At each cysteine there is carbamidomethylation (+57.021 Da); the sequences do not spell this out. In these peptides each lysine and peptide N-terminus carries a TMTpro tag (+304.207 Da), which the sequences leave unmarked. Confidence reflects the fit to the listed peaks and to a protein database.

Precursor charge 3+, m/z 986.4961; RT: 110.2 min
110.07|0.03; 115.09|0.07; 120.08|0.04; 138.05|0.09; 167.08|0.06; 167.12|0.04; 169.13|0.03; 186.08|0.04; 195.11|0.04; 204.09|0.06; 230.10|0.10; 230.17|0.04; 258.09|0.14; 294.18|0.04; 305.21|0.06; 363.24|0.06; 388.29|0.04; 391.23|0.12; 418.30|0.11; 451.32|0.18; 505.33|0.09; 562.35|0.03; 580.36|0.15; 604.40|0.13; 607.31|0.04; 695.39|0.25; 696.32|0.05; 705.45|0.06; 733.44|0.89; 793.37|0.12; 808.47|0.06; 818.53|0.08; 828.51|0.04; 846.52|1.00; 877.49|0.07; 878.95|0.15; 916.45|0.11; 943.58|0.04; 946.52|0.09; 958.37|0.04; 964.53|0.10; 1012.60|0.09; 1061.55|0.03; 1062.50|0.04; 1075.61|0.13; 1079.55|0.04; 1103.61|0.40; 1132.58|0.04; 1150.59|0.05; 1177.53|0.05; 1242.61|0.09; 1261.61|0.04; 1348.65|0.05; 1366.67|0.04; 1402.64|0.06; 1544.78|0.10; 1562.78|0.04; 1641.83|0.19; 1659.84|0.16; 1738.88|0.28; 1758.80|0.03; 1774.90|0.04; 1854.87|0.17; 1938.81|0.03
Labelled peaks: y1 +K (451.32), y2 +E (580.36), y3 +D (695.39), y4 +I (808.47), y6 +SS[Phospho] (1062.50), y7 +D (1177.53), y14 (1854.87), b1 +L (418.30), b2 +S (505.33), b3 +V (604.40), b4 +E (733.44), b5 +I (846.52), b6 +P (943.58), b7 +C (1103.61), y2-H2O (562.35), y5-H3PO4 (877.49), y6-H3PO4 (964.53), y7-H3PO4 (1079.55), y8-H3PO4 (1150.59), y10-H3PO4 (1366.67), y12-H3PO4 (1562.78), y13-H3PO4 (1659.84), y14-H3PO4++ (878.95), b5-H2O (828.51), a4 (705.45), a5 (818.53), a7 (1075.61), int PP-CO (167.12), int PP (195.11), int PC-CO (230.10), int PC (258.09), int PPV (294.18), int PPPV (391.23), int PPPVSE (607.31), whole tag (305.21)
What it could be:
- LSVEIPCPPPVSEADSS[Phospho]IDEK (85%)
- LSVEIPCPPPVSEADS[Phospho]SIDEK (10%)
Chemical formula: C113[13C]14H208N25[15N]4O46PS; Calculated mass: 2956.4638 Da; Intensity explained: 72%; Organism: Rattus norvegicus; Neutral mass: 2956.466 Da; Residues the ladder does not order: P8-A14, S16-S17

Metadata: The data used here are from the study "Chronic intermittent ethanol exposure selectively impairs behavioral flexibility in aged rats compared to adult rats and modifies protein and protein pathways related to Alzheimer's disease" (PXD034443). Species sampled: Rattus norvegicus. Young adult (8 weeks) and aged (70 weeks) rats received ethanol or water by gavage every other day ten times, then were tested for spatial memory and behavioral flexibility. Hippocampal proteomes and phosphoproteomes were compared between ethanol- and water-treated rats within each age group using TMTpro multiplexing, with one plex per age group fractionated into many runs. The sample was digested using trypsin. These spectra were measured on Q Exactive HF.